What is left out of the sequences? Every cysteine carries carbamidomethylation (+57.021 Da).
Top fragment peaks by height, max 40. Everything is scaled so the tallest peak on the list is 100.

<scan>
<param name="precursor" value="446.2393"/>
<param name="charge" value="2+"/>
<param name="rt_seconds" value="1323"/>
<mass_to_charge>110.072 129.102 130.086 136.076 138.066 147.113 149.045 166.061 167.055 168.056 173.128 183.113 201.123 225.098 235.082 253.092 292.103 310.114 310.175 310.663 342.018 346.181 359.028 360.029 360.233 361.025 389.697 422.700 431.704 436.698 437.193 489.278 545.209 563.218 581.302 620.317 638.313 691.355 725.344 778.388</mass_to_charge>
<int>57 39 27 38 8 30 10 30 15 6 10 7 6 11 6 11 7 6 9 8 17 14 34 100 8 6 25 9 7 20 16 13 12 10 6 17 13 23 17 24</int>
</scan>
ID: LSAMEKGR
Assignment confidence: 99%
Next best: none close
Formula: C36H66N12O12S | Error: -0.4 ppm | Share of listed intensity explained: 21% | Bond coverage: 5 of 7 | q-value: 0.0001 | From protein: Myelin protein P0 (Mpz, P27573) | Protein positions: 194-201 | Protein's organism: Mus musculus
Fragment matches:
ion	m/z
a2	173.128
b2-18	183.113
b2	201.123
y5(2+)	310.663
y6(2+)	346.181
y3	360.233
y7(2+)	389.697
y4	489.278
y5	620.317
y6	691.355
y7	778.388

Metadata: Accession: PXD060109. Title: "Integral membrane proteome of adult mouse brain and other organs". Sampled organism(s): Mus musculus. Membrane preparations extracted with 100 mM Na2CO3 pH 11, pellets solubilized in ComplexioLyte91, short SDS-PAGE, in-gel tryptic digestion; nanoLC C18 reversed-phase, LTQ Orbitrap XL (also Q Exactive HF-X), label-free quantification. Experimental condition: genotype: wild type; material: skeletal muscle; extract: integral membrane fraction (carbonate-extracted); time: adult. The digest was prepared with trypsin.